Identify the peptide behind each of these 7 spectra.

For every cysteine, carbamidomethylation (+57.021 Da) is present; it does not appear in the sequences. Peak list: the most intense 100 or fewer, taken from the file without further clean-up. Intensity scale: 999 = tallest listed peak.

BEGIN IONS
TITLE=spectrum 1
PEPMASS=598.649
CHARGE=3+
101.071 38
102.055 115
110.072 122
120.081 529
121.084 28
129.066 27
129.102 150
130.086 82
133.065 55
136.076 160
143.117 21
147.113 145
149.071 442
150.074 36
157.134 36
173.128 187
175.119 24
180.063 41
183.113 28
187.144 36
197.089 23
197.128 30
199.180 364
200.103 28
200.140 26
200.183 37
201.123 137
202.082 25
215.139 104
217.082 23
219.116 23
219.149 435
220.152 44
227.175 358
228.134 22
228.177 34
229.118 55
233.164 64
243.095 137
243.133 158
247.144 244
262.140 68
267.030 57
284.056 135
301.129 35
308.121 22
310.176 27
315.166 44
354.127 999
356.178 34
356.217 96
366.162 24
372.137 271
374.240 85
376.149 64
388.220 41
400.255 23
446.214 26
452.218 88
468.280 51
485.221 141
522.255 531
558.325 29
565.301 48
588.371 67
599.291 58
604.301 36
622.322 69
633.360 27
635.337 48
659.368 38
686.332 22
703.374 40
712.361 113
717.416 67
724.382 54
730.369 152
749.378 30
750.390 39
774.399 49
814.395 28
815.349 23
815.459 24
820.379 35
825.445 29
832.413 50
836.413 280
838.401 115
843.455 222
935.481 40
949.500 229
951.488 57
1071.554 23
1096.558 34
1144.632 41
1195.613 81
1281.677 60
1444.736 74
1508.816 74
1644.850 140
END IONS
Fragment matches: 147.113 y1 +K | 452.218 y4 +GM(ox)T | 565.301 y5 +I | 622.322 y6 +G | 838.401 y8 +DT | 951.488 y9 +I | 315.166 b5 2+ | 730.369 b6 +T | 843.455 b7 +I | 1071.554 b9 +ID | 129.102 y1-H2O | 130.086 y1-NH3 | 388.220 y4-CH4SO | 558.325 y6-CH4SO | 659.368 y7-CH4SO | 774.399 y8-CH4SO | 820.379 y8-H2O | 712.361 b6-H2O | 825.445 b7-H2O | 102.055 a1 | 815.459 a7
Best hit: EERTLTIIDTGIGM(ox)TK
Confidence: 90%
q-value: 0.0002

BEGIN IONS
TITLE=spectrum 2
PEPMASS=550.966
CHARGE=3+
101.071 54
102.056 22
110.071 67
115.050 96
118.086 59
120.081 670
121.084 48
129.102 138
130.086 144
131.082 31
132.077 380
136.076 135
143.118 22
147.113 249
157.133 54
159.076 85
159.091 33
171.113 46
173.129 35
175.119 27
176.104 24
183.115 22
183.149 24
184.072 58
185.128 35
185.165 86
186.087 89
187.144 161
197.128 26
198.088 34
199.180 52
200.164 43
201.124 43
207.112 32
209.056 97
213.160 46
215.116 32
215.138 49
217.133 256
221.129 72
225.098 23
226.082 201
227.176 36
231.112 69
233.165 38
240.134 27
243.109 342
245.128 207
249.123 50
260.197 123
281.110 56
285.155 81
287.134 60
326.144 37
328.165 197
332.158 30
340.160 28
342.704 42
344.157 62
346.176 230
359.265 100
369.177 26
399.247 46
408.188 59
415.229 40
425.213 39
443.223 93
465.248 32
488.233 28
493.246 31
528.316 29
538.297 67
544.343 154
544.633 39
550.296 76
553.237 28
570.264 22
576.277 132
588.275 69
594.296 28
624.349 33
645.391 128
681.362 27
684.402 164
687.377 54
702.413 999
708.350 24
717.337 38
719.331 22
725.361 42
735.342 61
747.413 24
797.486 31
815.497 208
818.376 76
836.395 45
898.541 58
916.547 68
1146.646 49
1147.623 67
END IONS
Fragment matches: 147.113 y1 +K | 260.197 y2 +I | 359.265 y3 +V | 544.343 y5 +GQ | 645.391 y6 +T | 702.413 y7 +G | 815.497 y8 +L | 916.547 y9 +T | 243.109 b2 +NQ | 340.160 b3 +P | 588.275 b5 +FT | 735.342 b6 +F | 836.395 b7 +T | 129.102 y1-H2O | 130.086 y1-NH3 | 684.402 y7-H2O | 342.704 y7-H2O 2+ | 797.486 y8-H2O | 399.247 y8-H2O 2+ | 898.541 y9-H2O | 1146.646 y11-H2O | 1147.623 y11-NH3 | 225.098 b2-H2O | 226.082 b2-NH3 | 570.264 b5-H2O | 717.337 b6-H2O | 818.376 b7-H2O | 215.116 a2 | 131.082 GT-CO internal | 143.118 LG-CO internal | 159.076 GT internal | 171.113 LG internal | 185.165 VI-CO internal | 186.087 GQ internal | 187.144 TL-CO internal | 197.128 TL-H2O internal | 213.160 VI internal | 215.138 TL internal | 217.133 PF-CO internal | 221.129 FT-CO internal | 231.112 FT-H2O internal | 245.128 PF internal | 249.123 FT internal | 285.155 GQV internal | 287.134 TGQ internal | 328.165 PFT-H2O internal | 344.157 GTGQ internal | 346.176 PFT internal | 493.246 PFTF internal | 101.071 Imm-Q | 120.081 Imm-F | 121.084 Imm-F 13C
Best hit: NQPFTFTLGTGQVIK
Confidence: 99%
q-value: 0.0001

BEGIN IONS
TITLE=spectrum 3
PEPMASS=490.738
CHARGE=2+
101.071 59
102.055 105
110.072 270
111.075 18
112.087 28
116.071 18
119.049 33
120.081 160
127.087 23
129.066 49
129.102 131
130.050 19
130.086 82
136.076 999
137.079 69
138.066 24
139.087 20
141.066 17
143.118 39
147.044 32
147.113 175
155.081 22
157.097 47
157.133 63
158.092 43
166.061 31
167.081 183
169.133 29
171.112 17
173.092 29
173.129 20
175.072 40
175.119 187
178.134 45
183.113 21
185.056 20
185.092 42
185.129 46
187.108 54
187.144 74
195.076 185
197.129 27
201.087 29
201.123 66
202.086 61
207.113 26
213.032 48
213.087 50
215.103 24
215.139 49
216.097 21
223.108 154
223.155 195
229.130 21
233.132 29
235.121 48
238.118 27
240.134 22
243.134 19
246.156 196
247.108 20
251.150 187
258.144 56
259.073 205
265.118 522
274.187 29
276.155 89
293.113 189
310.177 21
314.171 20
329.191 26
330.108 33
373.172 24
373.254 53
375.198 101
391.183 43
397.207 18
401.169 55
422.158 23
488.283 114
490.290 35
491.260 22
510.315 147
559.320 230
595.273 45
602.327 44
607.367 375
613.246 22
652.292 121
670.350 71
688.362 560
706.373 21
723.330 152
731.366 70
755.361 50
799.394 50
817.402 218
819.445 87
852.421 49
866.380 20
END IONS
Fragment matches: 175.119 y1 +R | 246.156 y2 +A | 375.198 y3 +E | 488.283 y4 +L | 559.320 y5 +A | 688.362 y6 +E | 817.402 y7 +E | 293.113 b2 +YE | 422.158 b3 +E | 158.092 y1-NH3 | 229.130 y2-NH3 | 670.350 y6-H2O | 799.394 y7-H2O | 265.118 a2 | 314.171 EAL internal | 102.055 Imm-E | 112.087 Imm-R-NH3 | 136.076 Imm-Y | 137.079 Imm-Y 13C
Best hit: YEEALEAR
Confidence: 99%
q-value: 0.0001

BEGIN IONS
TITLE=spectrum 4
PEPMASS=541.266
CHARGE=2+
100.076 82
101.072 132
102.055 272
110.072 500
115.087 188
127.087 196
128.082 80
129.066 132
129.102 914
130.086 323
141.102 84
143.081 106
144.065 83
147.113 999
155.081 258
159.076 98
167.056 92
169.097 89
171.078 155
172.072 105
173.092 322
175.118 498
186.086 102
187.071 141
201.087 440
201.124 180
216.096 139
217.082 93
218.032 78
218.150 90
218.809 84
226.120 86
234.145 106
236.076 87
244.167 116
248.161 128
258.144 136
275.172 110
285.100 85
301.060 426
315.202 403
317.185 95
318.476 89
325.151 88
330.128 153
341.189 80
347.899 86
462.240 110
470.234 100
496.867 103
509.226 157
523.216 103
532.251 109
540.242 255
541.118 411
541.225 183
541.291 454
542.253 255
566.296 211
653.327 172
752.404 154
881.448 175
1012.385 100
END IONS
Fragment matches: 147.113 y1 +K | 341.189 y3 +HG | 566.296 y5 +PQ | 653.327 y6 +S | 752.404 y7 +V | 881.448 y8 +E | 201.087 b2 +AE | 330.128 b3 +E | 129.102 y1-H2O | 130.086 y1-NH3 | 173.092 a2 | 532.251 parent-H2O 2+ | 101.072 Imm-Q | 102.055 Imm-E | 110.072 Imm-H
Best hit: AEEVSPQHGK
Confidence: 99%
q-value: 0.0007

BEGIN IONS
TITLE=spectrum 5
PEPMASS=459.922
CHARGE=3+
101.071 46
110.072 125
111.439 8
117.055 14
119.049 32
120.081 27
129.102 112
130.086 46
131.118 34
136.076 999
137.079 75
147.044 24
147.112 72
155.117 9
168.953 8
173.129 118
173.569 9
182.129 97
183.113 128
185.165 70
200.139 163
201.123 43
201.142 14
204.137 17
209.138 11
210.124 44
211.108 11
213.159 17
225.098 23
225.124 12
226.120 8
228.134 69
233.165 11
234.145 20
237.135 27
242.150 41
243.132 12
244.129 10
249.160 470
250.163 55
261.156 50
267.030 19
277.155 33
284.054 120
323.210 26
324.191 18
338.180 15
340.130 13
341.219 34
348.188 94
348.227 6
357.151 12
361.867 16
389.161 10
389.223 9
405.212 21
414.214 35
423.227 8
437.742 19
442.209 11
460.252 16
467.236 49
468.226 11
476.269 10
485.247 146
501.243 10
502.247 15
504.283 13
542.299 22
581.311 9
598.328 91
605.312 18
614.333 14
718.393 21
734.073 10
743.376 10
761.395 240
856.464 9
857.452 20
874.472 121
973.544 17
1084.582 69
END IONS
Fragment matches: 147.112 y1 +K | 261.156 y2 +N | 348.188 y3 +S | 485.247 y4 +H | 598.328 y5 +L | 761.395 y6 +Y | 874.472 y7 +I | 437.742 y7 2+ | 973.544 y8 +V | 277.155 b2 +YI | 405.212 b3 +Q | 504.283 b4 +V | 129.102 y1-H2O | 130.086 y1-NH3 | 244.129 y2-NH3 | 467.236 y4-H2O | 468.226 y4-NH3 | 581.311 y5-NH3 | 743.376 y6-H2O | 856.464 y7-H2O | 857.452 y7-NH3 | 1084.582 y9-NH3 | 542.299 y9-H2O 2+ | 249.160 a2 | 185.165 VI-CO internal | 200.139 QV-CO internal | 213.159 VI internal | 225.098 HS internal | 228.134 QV internal | 242.150 IQ internal | 338.180 LHS internal | 341.219 IQV internal | 414.214 YLH internal | 501.243 YLHS internal | 101.071 Imm-Q | 110.072 Imm-H | 136.076 Imm-Y | 137.079 Imm-Y 13C | 201.142 QV-CO internal 13C | 250.163 a2 13C
Best hit: YIQVIYLHSNK
Confidence: 99%
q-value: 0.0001

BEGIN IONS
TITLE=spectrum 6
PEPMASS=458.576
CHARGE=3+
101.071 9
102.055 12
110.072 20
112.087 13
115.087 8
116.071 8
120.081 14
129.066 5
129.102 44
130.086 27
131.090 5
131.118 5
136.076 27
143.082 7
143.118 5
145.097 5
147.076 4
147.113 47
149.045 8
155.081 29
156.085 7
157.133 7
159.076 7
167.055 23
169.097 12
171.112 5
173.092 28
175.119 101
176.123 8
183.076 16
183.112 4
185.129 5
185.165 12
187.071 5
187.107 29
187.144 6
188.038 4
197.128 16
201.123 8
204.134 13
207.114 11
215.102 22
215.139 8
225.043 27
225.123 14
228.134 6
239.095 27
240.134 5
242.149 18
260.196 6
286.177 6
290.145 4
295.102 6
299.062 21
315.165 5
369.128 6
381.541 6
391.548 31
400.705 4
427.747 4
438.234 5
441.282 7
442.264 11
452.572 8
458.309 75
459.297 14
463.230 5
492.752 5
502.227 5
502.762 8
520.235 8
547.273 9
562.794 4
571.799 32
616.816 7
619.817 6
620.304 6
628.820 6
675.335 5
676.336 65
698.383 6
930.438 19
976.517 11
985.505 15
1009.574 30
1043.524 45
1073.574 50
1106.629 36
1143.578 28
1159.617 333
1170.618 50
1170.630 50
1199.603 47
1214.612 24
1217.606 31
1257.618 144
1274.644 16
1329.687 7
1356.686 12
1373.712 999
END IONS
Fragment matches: 175.119 y1 +R | 290.145 y2 +D | 520.235 y4 +ET | 676.336 y5 +R | 1159.617 y9 | 1274.644 y10 +D | 215.102 b2 +VD | 698.383 b6 | 427.747 b7 2+ +R | 1199.603 b10 +ETD | 502.227 y4-H2O | 930.438 y7-NH3 | 1043.524 y8-NH3 | 571.799 y9-NH3 2+ | 1257.618 y10-NH3 | 628.820 y10-H2O 2+ | 187.107 a2 | 286.177 a3 | 452.572 parent-H2O 3+ | 1373.712 parent | 102.055 Imm-E | 112.087 Imm-R-NH3 | 176.123 y1 13C
Best hit: VDVIRDRETDR
Confidence: 90%
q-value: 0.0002

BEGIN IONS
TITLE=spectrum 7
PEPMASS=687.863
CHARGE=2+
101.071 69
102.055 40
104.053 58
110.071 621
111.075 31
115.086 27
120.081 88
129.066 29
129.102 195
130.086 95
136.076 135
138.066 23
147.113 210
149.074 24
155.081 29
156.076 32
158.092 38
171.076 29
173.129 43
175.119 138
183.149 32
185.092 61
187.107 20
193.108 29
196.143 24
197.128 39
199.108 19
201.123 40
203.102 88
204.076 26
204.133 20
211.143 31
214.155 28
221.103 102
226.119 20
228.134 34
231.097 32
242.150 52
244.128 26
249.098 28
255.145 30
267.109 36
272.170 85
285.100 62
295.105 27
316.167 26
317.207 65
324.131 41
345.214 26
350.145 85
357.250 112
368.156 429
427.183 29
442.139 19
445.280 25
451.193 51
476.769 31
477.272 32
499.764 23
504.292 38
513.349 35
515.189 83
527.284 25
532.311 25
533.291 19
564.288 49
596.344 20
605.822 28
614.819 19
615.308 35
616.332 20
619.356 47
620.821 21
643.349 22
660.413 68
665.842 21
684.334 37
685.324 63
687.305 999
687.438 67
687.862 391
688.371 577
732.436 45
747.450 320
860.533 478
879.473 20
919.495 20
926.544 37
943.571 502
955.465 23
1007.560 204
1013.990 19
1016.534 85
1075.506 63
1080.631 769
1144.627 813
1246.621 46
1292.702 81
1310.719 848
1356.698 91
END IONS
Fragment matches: 147.113 y1 +K | 357.250 y3 +PI | 513.349 y4 +R | 660.413 y5 +F | 747.450 y6 +S | 860.533 y7 +L | 1007.560 y8 +M(ox) | 504.292 y8 2+ | 1144.627 y9 +H | 231.097 b2 +TE | 368.156 b3 +H | 515.189 b4 +M(ox) | 614.819 b10 2+ | 129.102 y1-H2O | 130.086 y1-NH3 | 943.571 y8-CH4SO | 1080.631 y9-CH4SO | 350.145 b3-H2O | 451.193 b4-CH4SO | 203.102 a2 | 687.862 parent 2+ | 173.129 LS-CO internal | 183.149 PI-CO internal | 201.123 LS internal | 211.143 PI internal | 249.098 EH-H2O internal | 267.109 EH internal | 285.100 HM(ox) internal | 102.055 Imm-E | 104.053 Imm-M | 110.071 Imm-H | 120.081 Imm-F | 111.075 Imm-H 13C
Best hit: TEHM(ox)LSFRPIK
Confidence: 99%
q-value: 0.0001

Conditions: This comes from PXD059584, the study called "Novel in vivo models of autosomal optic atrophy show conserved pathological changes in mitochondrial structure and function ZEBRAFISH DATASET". Species sampled: Danio rerio. The protease here was trypsin. Instrument = Q Exactive. Processing: isotope clusters collapsed and converted to charge 1; other peaks left as measured.